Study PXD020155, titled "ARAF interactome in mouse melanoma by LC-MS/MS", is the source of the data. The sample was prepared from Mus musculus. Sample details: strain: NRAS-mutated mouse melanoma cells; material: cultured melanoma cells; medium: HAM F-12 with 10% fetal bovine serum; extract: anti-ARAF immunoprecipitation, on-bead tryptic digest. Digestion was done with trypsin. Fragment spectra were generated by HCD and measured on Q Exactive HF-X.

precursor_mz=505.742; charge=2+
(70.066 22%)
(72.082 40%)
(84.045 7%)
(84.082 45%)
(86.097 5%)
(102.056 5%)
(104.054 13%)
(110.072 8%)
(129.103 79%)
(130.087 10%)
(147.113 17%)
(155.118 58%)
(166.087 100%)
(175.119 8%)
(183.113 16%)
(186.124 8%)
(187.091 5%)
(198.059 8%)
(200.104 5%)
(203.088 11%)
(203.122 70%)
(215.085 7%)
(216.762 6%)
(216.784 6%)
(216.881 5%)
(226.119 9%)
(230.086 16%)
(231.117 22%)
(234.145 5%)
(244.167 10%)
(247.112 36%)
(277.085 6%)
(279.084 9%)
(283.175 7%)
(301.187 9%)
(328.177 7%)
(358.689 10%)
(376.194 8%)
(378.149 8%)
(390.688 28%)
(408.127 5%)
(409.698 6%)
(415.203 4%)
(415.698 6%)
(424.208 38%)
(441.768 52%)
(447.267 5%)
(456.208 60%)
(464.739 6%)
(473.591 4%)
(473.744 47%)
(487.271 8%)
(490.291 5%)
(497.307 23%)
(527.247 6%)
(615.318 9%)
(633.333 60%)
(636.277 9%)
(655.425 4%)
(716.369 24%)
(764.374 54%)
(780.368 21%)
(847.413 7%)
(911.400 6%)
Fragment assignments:
- 147.11: y1 +K
- 234.15: y2 +S
- 447.27: y4 +GR
- 633.33: y6 +EG
- 780.37: y7 +M(+15.99)
- 390.69: y7^2
- 456.21: y8^2 +M
- 231.12: b2 +VM
- 378.15: b3 +M(+15.99)
- 129.10: y1-H2O
- 130.09: y1-NH3
- 615.32: y6-H2O
- 716.37: y7-CH4SO
- 358.69: y7-CH4SO^2
- 847.41: y8-CH4SO
- 424.21: y8-CH4SO^2
- 203.12: a2
- 473.74: prec-CH4SO^2
- 408.13: MM(+15.99)E internal
- 72.08: Imm-V
- 84.05: Imm-E-H2O
- 84.08: Imm-K-NH3
- 102.06: Imm-E
- 104.05: Imm-M
Ranking: {"VMM(+15.99)EGGRSK": "likely", "VM(+15.99)MEGGRSK": "long shot"}
Localization is not certain.
Organism: Mus musculus; Measured neutral mass: 1009.469 Da